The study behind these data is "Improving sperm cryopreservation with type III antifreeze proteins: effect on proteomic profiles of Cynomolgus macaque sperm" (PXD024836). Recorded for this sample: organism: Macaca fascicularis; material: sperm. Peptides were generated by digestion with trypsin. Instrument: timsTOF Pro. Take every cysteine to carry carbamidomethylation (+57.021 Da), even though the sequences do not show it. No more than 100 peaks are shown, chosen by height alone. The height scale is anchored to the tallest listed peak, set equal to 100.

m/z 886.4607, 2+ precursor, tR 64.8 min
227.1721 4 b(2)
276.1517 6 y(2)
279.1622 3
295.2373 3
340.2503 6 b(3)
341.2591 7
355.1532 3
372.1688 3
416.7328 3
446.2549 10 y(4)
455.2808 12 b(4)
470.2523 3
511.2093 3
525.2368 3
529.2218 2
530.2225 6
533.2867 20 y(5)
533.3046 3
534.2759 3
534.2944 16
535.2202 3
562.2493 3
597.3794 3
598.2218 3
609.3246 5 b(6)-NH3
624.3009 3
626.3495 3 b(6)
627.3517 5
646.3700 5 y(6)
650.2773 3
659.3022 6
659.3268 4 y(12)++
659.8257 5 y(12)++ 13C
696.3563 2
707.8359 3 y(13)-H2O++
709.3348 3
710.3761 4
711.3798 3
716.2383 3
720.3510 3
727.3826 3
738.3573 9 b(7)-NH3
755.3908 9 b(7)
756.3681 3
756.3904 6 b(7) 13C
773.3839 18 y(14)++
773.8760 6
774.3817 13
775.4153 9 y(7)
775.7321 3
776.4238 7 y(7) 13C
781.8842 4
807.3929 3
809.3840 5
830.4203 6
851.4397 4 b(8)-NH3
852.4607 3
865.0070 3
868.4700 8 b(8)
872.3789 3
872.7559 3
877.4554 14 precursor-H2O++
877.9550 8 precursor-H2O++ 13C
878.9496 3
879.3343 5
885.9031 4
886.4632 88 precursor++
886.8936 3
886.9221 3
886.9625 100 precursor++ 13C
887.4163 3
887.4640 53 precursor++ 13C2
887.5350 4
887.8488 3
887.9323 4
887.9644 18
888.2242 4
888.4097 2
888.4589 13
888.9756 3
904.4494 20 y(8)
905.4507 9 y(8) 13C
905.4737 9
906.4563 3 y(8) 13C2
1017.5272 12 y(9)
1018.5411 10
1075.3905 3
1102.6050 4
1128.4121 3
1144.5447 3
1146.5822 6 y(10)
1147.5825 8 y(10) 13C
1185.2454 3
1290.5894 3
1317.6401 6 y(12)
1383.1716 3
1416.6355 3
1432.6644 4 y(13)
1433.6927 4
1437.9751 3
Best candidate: LILDGNEIEEISGLEK [very strong]
Mods: none
Molecular formula: C77H130N18O29
Calculated monoisotopic mass: 1770.9251 Da
Intensity explained: 63%
Cleavages seen: 11 of 15
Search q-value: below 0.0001
Neutral mass: 1770.907 Da